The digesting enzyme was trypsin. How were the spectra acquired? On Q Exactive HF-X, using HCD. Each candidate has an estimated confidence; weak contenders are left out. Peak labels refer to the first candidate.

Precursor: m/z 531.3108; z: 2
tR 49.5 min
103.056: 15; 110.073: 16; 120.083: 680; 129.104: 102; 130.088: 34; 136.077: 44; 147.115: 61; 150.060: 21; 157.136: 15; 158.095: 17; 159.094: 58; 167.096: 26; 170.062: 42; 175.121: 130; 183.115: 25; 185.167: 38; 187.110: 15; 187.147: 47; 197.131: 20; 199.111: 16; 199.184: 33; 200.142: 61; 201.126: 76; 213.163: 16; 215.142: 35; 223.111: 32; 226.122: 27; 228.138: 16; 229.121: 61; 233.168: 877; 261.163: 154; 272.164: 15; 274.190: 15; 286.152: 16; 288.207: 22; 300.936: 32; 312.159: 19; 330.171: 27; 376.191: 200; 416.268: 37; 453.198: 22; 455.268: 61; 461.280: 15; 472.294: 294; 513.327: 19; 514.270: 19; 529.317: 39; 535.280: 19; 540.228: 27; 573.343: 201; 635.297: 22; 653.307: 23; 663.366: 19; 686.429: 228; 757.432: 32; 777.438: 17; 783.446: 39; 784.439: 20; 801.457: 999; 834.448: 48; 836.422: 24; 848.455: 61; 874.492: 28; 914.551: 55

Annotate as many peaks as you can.
175.121 [y1 +R] | 274.190 [y2 +V] | 472.294 [y4 +PT] | 573.343 [y5 +T] | 686.429 [y6 +L] | 801.457 [y7 +D] | 914.551 [y8 +I] | 261.163 [b2 +FI] | 376.191 [b3 +D] | 158.095 [y1-NH3] | 455.268 [y4-NH3] | 228.138 [y4-NH3 2+] | 783.446 [y7-H2O] | 233.168 [a2] | 183.115 [internal-TV-H2O] | 187.147 [internal-LT-CO] | 197.131 [internal-LT-H2O] | 199.111 [internal-TP] | 201.126 [internal-TV] | 215.142 [internal-LT] | 229.121 [internal-ID] | 312.159 [internal-DLT-H2O] | 330.171 [internal-DLT] | 120.083 [imm F]

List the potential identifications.
* FIDLTPTVR (confident, 99%)

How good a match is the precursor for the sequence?
+14.4 ppm, based on a calculated m/z of 531.3031.

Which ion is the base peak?
The peak at m/z 801.457 is y7: the last 7 residues (DLTPTVR), charge 1+.

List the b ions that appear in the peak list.
b2 and b3.